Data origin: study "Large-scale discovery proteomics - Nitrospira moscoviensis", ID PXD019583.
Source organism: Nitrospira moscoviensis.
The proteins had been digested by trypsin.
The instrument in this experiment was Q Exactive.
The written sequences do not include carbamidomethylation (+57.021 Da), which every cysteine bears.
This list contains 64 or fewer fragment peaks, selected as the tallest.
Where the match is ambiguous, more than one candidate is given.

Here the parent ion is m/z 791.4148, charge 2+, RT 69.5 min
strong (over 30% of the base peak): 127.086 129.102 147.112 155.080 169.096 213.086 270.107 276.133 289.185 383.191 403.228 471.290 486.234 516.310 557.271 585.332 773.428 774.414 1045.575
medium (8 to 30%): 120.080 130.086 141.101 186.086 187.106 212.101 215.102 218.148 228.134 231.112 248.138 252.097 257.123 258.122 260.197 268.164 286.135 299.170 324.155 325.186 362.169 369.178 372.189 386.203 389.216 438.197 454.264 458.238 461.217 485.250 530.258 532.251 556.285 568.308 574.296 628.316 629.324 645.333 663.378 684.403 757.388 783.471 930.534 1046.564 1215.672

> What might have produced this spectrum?
GPDPAVDFVVNPNLK - 99%

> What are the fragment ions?
147.112 y1+ | 260.197 y2+ | 471.290 y4+ | 585.332 y5+ | 684.403 y6+ | 783.471 y7+ | 930.534 y8+ | 1045.575 y9+ | 1215.672 y11+ | 155.080 b2+ | 270.107 b3+ | 438.197 b5+ | 129.102 y1-H2O+ | 130.086 y1-NH3+ | 454.264 y4-NH3+ | 568.308 y5-NH3+ | 252.097 b3-H2O+ | 127.086 a2+ | 268.164 internal-PAV | 325.186 internal-PNL | 362.169 internal-VDF | 383.191 internal-DPAV | 530.258 internal-PAVDF | 629.324 internal-PAVDFV | 120.080 imm(F)

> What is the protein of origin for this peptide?
Penicillin-binding protein 1A (mrcA, A0A0K2GID9), residues 400 to 414.